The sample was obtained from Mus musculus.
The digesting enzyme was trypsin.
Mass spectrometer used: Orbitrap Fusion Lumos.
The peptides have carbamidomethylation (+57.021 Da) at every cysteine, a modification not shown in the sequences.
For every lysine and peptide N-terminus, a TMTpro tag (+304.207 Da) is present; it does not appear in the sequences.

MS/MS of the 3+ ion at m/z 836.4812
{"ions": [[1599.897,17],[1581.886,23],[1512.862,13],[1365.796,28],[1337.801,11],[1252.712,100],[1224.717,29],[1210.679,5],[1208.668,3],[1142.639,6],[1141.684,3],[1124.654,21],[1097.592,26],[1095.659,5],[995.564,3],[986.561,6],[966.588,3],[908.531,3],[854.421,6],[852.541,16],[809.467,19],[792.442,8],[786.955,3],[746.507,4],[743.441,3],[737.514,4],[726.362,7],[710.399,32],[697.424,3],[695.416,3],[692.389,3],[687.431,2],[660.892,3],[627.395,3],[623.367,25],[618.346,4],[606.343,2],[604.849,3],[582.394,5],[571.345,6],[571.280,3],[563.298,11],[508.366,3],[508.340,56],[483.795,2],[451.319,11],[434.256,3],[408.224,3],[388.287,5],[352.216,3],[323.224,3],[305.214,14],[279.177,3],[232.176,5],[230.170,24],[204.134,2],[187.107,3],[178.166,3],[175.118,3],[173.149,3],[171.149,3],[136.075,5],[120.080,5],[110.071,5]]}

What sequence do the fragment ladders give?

The precursor ion at m/z 836.4812 carries charge 3+, so its neutral mass is 2506.422 Da.

The y-ion series, read from the C-terminus, with a start of 19.018 (water plus a proton):
y1 451.319: +432.301 = K(+304.21)
y2 508.340: +57.021 = G
y3 623.367: +115.027 = perhaps D
y4 710.399: +87.032 = S
y5 809.467: +99.068 = V
y6 908.531: +99.064 = V
y7 995.564: +87.033 = S
y8 1142.639: +147.075 = F
From the last y ion up to MH+: 1364.79 = an open gap

b ladder, read from the N-terminal end, beginning with a proton (1.007):
b1 737.514: +736.507 = K(+304.21) with the terminal +304.21
b2 852.541: +115.027 = D
b3 966.588: +114.047 = N
b5 1124.654: +158.066 = a gap (could be A + S, or G + T, in either order)
b6 1252.712: +128.058 = Q
b7 1365.796: +113.084 = L/I
b8 1512.862: +147.066 = F
b9 1599.897: +87.035 = S

Sequence with mass gaps: KDN{158.066}QLFSVVS{115.027}GK. Any L could be I.

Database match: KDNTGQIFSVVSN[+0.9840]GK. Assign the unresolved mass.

The gap of 158.066 is TG, calculated 158.069.
The gap of 115.027 is N[+0.9840], calculated 115.027.
Peptide mass: 2506.421 Da (calculated).

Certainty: 99%
Explained peaks: 120.080 -> immonium F, 187.107 -> int. SV, 305.214 -> intact tag, 451.319 -> y1, 483.795 -> b3²⁺, 508.340 -> y2, 606.343 -> y3-NH3, 618.346 -> b6-NH3²⁺, 623.367 -> y3, 692.389 -> y10²⁺, 710.399 -> y4, 737.514 -> b1, 792.442 -> y5-NH3, 809.467 -> y5, 852.541 -> b2, 908.531 -> y6, 966.588 -> b3, 995.564 -> y7, 1124.654 -> b5, 1142.639 -> y8, 1224.717 -> a6, 1252.712 -> b6, 1337.801 -> a7, 1365.796 -> b7, 1512.862 -> b8, 1581.886 -> b9-H2O, 1599.897 -> b9